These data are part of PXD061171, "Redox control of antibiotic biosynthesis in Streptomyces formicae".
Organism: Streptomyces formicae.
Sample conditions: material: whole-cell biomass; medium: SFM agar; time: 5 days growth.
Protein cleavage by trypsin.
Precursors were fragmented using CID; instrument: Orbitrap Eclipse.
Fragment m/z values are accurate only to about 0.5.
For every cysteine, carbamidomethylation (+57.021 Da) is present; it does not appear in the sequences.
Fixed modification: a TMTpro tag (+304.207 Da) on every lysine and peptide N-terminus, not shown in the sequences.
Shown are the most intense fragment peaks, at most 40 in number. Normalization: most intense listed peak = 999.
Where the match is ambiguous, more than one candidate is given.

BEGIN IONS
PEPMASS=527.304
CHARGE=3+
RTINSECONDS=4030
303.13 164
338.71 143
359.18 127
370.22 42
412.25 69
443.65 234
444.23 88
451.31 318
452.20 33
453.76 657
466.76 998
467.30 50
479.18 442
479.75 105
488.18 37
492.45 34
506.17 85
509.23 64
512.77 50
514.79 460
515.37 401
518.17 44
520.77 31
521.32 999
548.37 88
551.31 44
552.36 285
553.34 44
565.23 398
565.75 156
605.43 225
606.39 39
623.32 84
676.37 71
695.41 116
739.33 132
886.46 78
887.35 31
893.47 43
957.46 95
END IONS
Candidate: YAEAFAATK
Confidence: firm
Mods: only the fixed ones
Matched intensity: 42%
Backbone bonds with an ion: 5 of 8
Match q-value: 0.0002
Protein's organism: Streptomyces formicae
Observed mass: 1578.890 Da
Order not shown by the fragments: Y1-A4
Ion assignments: 451.31 [y1] | 552.36 [y2] | 623.32 [y3] | 739.33 [b4] | 370.22 [b4++] | 886.46 [b5] | 443.65 [b5++] | 957.46 [b6] | 479.18 [b6++] | 514.79 [b7++] | 565.23 [b8++] | 605.43 [y3-H2O] | 676.37 [y4-H2O] | 338.71 [y4-H2O++] | 412.25 [y5-H2O++] | 452.20 [y1 M+1] | 553.34 [y2 M+1] | 887.35 [b5 M+1]